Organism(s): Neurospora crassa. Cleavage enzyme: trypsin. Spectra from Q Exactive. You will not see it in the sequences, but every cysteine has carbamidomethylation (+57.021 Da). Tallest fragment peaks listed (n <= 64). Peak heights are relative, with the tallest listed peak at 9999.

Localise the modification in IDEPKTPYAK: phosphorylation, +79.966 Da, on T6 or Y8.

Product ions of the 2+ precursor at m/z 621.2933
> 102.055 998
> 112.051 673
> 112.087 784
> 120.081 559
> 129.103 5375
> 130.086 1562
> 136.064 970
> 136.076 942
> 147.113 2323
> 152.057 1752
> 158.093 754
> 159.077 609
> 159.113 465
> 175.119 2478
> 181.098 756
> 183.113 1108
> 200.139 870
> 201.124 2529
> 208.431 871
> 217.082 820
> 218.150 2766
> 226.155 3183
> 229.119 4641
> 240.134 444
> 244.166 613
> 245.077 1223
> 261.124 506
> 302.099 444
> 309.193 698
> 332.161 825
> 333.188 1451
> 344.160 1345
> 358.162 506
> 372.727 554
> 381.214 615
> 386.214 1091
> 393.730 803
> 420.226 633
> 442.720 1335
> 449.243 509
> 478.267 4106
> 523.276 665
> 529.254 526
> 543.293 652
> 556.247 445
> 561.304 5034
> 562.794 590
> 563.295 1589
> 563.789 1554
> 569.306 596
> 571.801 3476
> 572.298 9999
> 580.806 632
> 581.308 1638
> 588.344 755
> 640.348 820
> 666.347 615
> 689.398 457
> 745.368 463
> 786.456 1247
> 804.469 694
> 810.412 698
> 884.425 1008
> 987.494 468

The modification must be on T6, not on Y8, to fit y3 at 381.214 and y4 at 478.267. The position is T6, as in IDEPKT[Phospho]PYAK.

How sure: 99%
Ion assignments: {"102.055": "Imm-E", "129.103": "y1-H2O", "130.086": "y1-NH3", "136.076": "Imm-Y", "147.113": "y1", "200.139": "y2-H2O", "201.124": "a2", "217.082": "int(DE-CO)", "218.150": "y2", "226.155": "int(PK)", "229.119": "b2", "245.077": "int(DE)", "261.124": "int(PY)", "332.161": "int(PYA)", "358.162": "b3", "381.214": "y3", "393.730": "y7-H3PO4^2", "442.720": "y7^2", "478.267": "y4", "561.304": "y5-H3PO4", "666.347": "b6-H3PO4", "689.398": "y6-H3PO4", "786.456": "y7-H3PO4", "884.425": "y7"}